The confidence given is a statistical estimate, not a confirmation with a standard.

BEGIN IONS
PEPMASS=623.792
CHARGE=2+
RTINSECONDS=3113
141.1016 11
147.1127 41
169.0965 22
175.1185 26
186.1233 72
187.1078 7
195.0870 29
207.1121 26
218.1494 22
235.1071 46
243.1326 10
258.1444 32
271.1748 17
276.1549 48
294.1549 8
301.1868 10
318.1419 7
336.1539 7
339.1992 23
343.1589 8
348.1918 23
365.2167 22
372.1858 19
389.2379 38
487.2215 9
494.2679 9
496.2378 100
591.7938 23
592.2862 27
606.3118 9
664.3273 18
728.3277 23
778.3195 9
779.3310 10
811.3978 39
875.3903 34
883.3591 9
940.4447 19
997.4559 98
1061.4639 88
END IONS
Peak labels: 147.1127 = y1; 218.1494 = y2; 365.2167 = y3; 494.2679 = y4; 728.3277 = y6; 875.3903 = y7; 1061.4639 = y9; 186.1233 = b2; 372.1858 = b4; 348.1918 = y3-NH3; 664.3273 = y6-CH4SO; 811.3978 = y7-CH4SO; 940.4447 = y8-CH4SO; 997.4559 = y9-CH4SO; 169.0965 = b2-NH3; 591.7938 = prec-CH4SO++
Peptide call: GKGEFSM[+15.9949]EFAK
Chance of being right: 0.99
Chemical formula: C55H83N13O18S; Calculated monoisotopic mass: 1245.5700 Da; Share of listed intensity explained: 52%; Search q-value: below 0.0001; Protein match: Elongation factor G 2 (fusA2, Q6MP77); Residues: 667-677; Taxon: Bdellovibrio bacteriovorus; Precursor neutral mass: 1245.569 Da; Order not fixed by the main ion series: G1-K2, G3-E4, S6-M7

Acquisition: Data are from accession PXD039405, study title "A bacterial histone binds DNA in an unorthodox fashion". Experimental condition: organism: Bdellovibrio bacteriovorus; material: cells; extract: whole cell extract; method: Q Exactive, HCD, 120 min gradient. Digested with trypsin. For these spectra the fragmentation method was HCD.